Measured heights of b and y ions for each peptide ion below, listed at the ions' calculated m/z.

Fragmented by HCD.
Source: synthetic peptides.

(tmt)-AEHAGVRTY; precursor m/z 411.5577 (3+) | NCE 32
(182.081 50) <y1>; (283.129 20) <y2>; (284.158 440) <b3²⁺>
(301.207 110) <b1>; (319.677 40) <b4²⁺>; (348.187 60) <b5²⁺>
(397.722 20) <b6²⁺>; (430.250 1000) <b2>; (439.230 30) <y3>
(538.298 60) <y4>; (567.309 130) <b3>; (595.320 640) <y5>
(638.346 10) <b4>; (666.357 600) <y6>; (803.416 20) <y7>

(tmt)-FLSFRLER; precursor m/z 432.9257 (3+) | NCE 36
(175.119 980) <y1>; (209.126 30) <y3²⁺>; (287.177 30) <y4²⁺>
(304.162 250) <y2>; (360.711 80) <y5²⁺>; (377.239 1000) <b1>
(404.227 90) <y6²⁺>; (417.246 680) <y3>; (440.766 330) <b5²⁺>
(460.769 270) <y7²⁺>; (490.323 710) <b2>; (497.308 40) <b6²⁺>
(561.829 300) <b7²⁺>; (577.355 730) <b3>; (720.415 20) <y5>
(724.423 100) <b4>; (807.447 50) <y6>; (920.531 50) <y7>

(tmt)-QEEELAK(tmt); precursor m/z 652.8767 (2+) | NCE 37
(358.229 720) <b1>; (376.276 1000) <y1>; (447.313 300) <y2>
(487.271 320) <b2>; (560.397 390) <y3>; (616.314 250) <b3>
(689.440 230) <y4>; (745.357 510) <b4>; (818.482 270) <y5>
(858.441 540) <b5>; (929.478 320) <b6>; (947.525 630) <y6>

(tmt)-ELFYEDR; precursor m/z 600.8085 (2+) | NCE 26
(175.119 990) <y1>; (290.146 1000) <y2>; (359.213 220) <b1>
(419.188 20) <y3>; (472.297 150) <b2>; (582.252 50) <y4>
(619.365 290) <b3>; (729.320 90) <y5>; (782.429 250) <b4>
(842.404 180) <y6>; (911.471 880) <b5>; (1026.498 790) <b6>

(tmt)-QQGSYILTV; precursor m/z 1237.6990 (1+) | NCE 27
(358.229 170) <b1>; (486.287 200) <b2>; (543.309 100) <b3>
(630.341 180) <b4>; (793.404 550) <b5>; (880.477 40) <y8>
(906.488 1000) <b6>; (1019.572 890) <b7>; (1120.620 430) <b8>

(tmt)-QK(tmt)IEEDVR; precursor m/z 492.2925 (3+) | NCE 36
(175.119 150) <y1>; (274.187 860) <y2>; (358.247 50) <b2²⁺>
(389.214 20) <y3>; (414.789 30) <b3²⁺>; (479.310 80) <b4²⁺>
(518.257 10) <y4>; (543.832 70) <b5²⁺>; (559.324 10) <y7²⁺>
(601.345 1000) <b6²⁺>; (650.879 30) <b7²⁺>; (760.384 10) <y6>

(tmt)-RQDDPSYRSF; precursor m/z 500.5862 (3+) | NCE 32
(166.086 10) <y1>; (253.118 10) <y2>; (315.182 200) <b3²⁺>
(372.696 1000) <b4²⁺>; (378.687 20) <y6²⁺>; (464.738 20) <b6²⁺>
(546.270 10) <b7²⁺>; (572.283 10) <y4>; (659.315 40) <y5>
(756.367 420) <y6>; (871.394 20) <y7>

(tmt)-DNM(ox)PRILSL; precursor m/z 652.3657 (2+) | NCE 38
(132.102 130) <y1>; (219.134 490) <y2>; (332.218 90) <y3>
(345.197 1000) <b1>; (430.218 260) <b5²⁺>; (459.240 390) <b2>
(486.760 60) <b6²⁺>; (586.818 180) <b8²⁺>; (601.403 30) <y5>
(606.275 550) <b3>; (698.456 460) <y6>; (845.491 30) <y7>
(959.534 130) <y8>; (972.513 40) <b6>; (1085.598 420) <b7>

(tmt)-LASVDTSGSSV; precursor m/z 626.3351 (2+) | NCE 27
(118.086 141) <y1>; (205.118 1000) <y2>; (292.150 172) <y3>
(343.254 51) <b1>; (414.291 91) <b2>; (436.204 71) <y5>
(501.323 101) <b3>; (600.392 465) <b4>; (715.419 849) <b5>
(816.466 687) <b6>; (903.498 687) <b7>; (960.520 858) <b8>
(1047.552 717) <b9>

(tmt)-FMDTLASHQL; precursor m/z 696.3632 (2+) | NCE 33
(132.102 40) <y1>; (260.160 150) <y2>; (377.239 80) <b1>
(397.219 350) <y3>; (484.251 120) <y4>; (508.279 30) <b2>
(555.289 70) <y5>; (566.787 310) <b8²⁺>; (623.306 420) <b3>
(630.816 860) <b9²⁺>; (668.373 110) <y6>; (724.354 330) <b4>
(769.420 70) <y7>; (837.438 380) <b5>; (908.475 560) <b6>
(995.507 1000) <b7>; (1132.566 140) <b8>

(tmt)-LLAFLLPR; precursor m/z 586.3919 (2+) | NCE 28
(175.119 408) <y1>; (272.172 451) <y2>; (343.254 1000) <b1>
(385.256 127) <y3>; (456.338 465) <b2>; (498.340 99) <y4>
(527.375 352) <b3>; (645.408 296) <y5>; (674.444 507) <b4>
(716.445 507) <y6>; (787.528 774) <b5>; (829.529 761) <y7>
(900.612 887) <b6>

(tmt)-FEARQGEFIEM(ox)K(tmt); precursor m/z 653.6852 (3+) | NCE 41
(367.213 388) <b4²⁺>; (376.276 1000) <y1>; (377.239 433) <b1>
(431.243 90) <b5²⁺>; (459.753 75) <b6²⁺>; (506.281 970) <b2>
(523.311 119) <y2>; (524.275 940) <b7²⁺>; (577.318 492) <b3>
(597.809 552) <b8²⁺>; (652.354 164) <y3>; (654.351 567) <b9²⁺>
(718.872 597) <b10²⁺>; (727.387 45) <y10²⁺>; (733.419 194) <b4>
(791.908 179) <y11²⁺>; (1047.542 284) <b7>; (1194.610 209) <b8>
(1307.695 119) <b9>; (1436.737 119) <b10>; (1582.810 373) <y11>

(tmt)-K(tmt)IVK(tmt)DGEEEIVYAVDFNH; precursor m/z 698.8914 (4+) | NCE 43
(156.077 1000) <y1>; (270.120 190) <y2>; (294.218 80) <b1²⁺>
(350.760 50) <b2²⁺>; (386.284 30) <b4³⁺>; (400.294 60) <b3²⁺>
(417.188 80) <y3>; (424.627 390) <b5³⁺>; (443.634 20) <b6³⁺>
(486.648 120) <b7³⁺>; (529.662 330) <b8³⁺>; (532.215 100) <y4>
(572.676 990) <b9³⁺>; (578.923 40) <b4²⁺>; (587.428 140) <b1>
(610.371 360) <b10³⁺>; (631.283 50) <y5>; (636.436 350) <b5²⁺>
(643.394 120) <b11³⁺>; (664.947 30) <b6²⁺>; (700.512 40) <b2>
(702.321 50) <y6>; (729.468 160) <b7²⁺>; (793.990 280) <b8²⁺>
(799.581 40) <b3>; (858.511 850) <b9²⁺>; (865.384 30) <y7>
(915.053 240) <b10²⁺>; (964.587 100) <b11²⁺>; (1046.119 10) <b12²⁺>